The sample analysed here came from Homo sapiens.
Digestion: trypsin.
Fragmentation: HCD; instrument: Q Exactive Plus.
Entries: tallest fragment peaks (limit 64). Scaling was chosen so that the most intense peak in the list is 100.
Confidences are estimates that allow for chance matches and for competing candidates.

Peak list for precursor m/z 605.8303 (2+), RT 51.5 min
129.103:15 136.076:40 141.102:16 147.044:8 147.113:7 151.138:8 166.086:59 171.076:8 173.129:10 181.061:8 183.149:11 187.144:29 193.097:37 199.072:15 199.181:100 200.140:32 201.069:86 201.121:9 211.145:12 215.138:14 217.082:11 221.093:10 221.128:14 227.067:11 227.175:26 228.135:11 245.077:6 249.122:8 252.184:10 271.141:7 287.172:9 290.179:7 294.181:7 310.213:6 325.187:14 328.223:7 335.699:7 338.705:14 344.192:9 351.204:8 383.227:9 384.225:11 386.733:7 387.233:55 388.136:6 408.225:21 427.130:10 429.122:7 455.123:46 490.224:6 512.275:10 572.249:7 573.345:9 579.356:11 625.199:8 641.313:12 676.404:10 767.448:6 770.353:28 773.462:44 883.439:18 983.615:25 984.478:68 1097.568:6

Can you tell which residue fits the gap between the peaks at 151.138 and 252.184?
The match is threonine (T): gap 101.046, residue mass 101.048.

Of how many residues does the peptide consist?
It has 10 residues.

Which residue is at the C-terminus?
K (lysine).

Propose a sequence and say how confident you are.
LITLEEEMTK[Label:2H(4)]
Match probability: 99%

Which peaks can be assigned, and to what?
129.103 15 ?
136.076 40 ?
141.102 16 ?
147.044 8 ?
147.113 7 ?
151.138 8 y1
166.086 59 ?
171.076 8 ?
173.129 10 ?
181.061 8 ?
183.149 11 ?
187.144 29 ?
193.097 37 ?
199.072 15 ?
199.181 100 a2
200.140 32 ?
201.069 86 ?
201.121 9 ?
211.145 12 ?
215.138 14 ?
217.082 11 ?
221.093 10 ?
221.128 14 ?
227.067 11 ?
227.175 26 b2
228.135 11 ?
245.077 6 ?
249.122 8 ?
252.184 10 y2
271.141 7 ?
287.172 9 ?
290.179 7 ?
294.181 7 ?
310.213 6 b3-H2O
325.187 14 ?
328.223 7 b3
335.699 7 ?
338.705 14 ?
344.192 9 ?
351.204 8 ?
383.227 9 y3
384.225 11 ?
386.733 7 ?
387.233 55 ?
388.136 6 internal EEE
408.225 21 ?
427.130 10 ?
429.122 7 ?
455.123 46 ?
490.224 6 ?
512.275 10 y4
572.249 7 ?
573.345 9 ?
579.356 11 ?
625.199 8 ?
641.313 12 y5
676.404 10 ?
767.448 6 ?
770.353 28 y6
773.462 44 ?
883.439 18 y7
983.615 25 ?
984.478 68 y8
1097.568 6 y9

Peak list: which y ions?
y1, y2, y3, y4, y5, y6, y7, y8 and y9.